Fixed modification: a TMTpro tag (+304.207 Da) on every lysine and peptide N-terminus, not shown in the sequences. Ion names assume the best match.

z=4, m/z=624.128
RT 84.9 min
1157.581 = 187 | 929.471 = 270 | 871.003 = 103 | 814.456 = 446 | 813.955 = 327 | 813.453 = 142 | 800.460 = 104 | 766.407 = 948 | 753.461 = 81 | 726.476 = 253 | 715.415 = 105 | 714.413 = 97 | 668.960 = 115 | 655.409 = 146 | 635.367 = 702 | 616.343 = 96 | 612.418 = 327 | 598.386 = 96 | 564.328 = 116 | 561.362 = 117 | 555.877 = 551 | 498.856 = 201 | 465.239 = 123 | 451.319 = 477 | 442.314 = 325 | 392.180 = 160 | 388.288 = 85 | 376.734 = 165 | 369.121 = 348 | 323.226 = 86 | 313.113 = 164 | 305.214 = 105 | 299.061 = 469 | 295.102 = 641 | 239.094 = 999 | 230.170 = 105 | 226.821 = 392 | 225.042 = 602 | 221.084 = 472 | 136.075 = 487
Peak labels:
451.319  y1 +K
442.314  y2 2+ +K
498.856  y3 2+ +I
555.877  y4 2+ +N
612.418  y5 2+ +I
668.960  y6 2+ +L
726.476  y7 2+ +D
564.328  b3 +GTT
635.367  b4 +A
766.407  b5 +M
929.471  b6 +Y
1157.581  b8 +LD
392.180  YLD internal
136.075  imm Y
305.214  tag ion
Proposed peptide: GTTAMYLDLINIKK
Match probability: 0.99
Elemental formula: C95[13C]21H196N20[15N]6O30S; Intensity explained: 45%; Cleavages seen: 11 of 13; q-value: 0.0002; Source protein: Cell shape-determining protein MreC (mreC, Q6MKE1); Residues: 99-112; Protein's organism: Bdellovibrio bacteriovorus; Order not shown by the fragments: G1-T3

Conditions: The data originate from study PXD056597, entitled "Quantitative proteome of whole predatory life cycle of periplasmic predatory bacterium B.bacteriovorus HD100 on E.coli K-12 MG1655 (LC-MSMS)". In terms of species, the sample is from Bdellovibrio bacteriovorus HD100. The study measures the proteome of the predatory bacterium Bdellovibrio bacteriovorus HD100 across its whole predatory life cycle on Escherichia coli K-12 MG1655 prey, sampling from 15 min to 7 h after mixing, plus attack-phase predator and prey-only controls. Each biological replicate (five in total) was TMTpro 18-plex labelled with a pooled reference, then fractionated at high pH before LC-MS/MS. Cleaved with trypsin. The measurements were made on Orbitrap Fusion Lumos.